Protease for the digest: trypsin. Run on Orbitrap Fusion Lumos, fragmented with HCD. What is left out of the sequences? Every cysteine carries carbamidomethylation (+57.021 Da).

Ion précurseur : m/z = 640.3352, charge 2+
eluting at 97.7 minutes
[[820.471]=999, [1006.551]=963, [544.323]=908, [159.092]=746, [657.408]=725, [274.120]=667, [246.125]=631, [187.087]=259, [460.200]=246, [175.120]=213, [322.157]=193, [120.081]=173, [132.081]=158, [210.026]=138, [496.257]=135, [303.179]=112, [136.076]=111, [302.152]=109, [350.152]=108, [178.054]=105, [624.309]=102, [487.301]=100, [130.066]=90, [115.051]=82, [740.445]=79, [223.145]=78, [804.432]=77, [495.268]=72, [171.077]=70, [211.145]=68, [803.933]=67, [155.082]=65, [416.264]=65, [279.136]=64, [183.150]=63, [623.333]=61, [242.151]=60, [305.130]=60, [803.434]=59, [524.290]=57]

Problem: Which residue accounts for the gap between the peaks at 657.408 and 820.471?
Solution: They sit 163.063 apart, and that matches tyrosine (Y) (residue mass 163.063).

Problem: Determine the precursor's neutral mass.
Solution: The neutral mass is 1278.656 Da, from (m/z − 1.00728) × 2.

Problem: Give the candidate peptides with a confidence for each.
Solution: SWWYIGALGAR (prob. 0.99)

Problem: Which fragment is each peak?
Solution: 820.471 -> y8 | 1006.551 -> y9 | 544.323 -> y6 | 159.092 -> Imm-W | 657.408 -> y7 | 274.120 -> b2 | 246.125 -> a2 | 460.200 -> b3 | 175.120 -> y1 | 322.157 -> int. WY-28 | 303.179 -> y3 | 136.076 -> Imm-Y | 350.152 -> int. WY | 487.301 -> y5 | 495.268 -> y9-17^2 | 416.264 -> y4 | 242.151 -> int. IGA

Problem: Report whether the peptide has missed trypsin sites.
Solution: None were missed.

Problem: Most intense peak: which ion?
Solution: The ion observed at m/z 820.471 is y8. It represents the last 8 residues (YIGALGAR), charge 1+.

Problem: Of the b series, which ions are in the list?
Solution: b2 and b3.

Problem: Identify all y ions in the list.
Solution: y1, y3, y4, y5, y6, y7, y8 and y9.